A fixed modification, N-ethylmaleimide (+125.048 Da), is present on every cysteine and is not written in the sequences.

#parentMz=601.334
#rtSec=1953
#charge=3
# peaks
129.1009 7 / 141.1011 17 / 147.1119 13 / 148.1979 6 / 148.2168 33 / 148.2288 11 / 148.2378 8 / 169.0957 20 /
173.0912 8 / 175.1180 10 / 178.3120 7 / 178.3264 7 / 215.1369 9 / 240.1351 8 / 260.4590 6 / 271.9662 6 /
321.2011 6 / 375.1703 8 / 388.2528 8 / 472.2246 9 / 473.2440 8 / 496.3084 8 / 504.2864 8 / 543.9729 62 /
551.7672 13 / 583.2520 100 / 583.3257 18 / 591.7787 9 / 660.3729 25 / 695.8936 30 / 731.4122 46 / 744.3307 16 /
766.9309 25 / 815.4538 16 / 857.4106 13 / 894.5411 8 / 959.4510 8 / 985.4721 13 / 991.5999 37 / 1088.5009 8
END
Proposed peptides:
  ATPAAAAEQPPARPVQVK | 90%
Formula: C79H132N24O24; Monoisotopic mass: 1800.9846 Da; Matched intensity: 43%; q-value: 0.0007; Measured neutral mass: 1800.980 Da; Order taken from the database: A1-T2, A7-Q9, P11-V17
Assigned peaks: y_1-18 129.1009, y_1 147.1119, b_2 173.0912, internal-PAA 240.1351, y_9^2+ 496.3084, y_16^3+ 543.9729, y_12^2+ 660.3729, y_13^2+ 695.8936, y_14^2+ 731.4122, y_15^2+ 766.9309, y_16^2+ 815.4538, y_8 894.5411, y_9 991.5999

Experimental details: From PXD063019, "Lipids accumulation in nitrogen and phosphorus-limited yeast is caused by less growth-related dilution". Organisms in this study: Yarrowia lipolytica and Rhodotorula toruloides. The sample: strain: IFO0880; material: cells; method: label-free data-dependent acquisition, Orbitrap Fusion Lumos. The proteins underwent trypsin digestion. Fragmentation = HCD.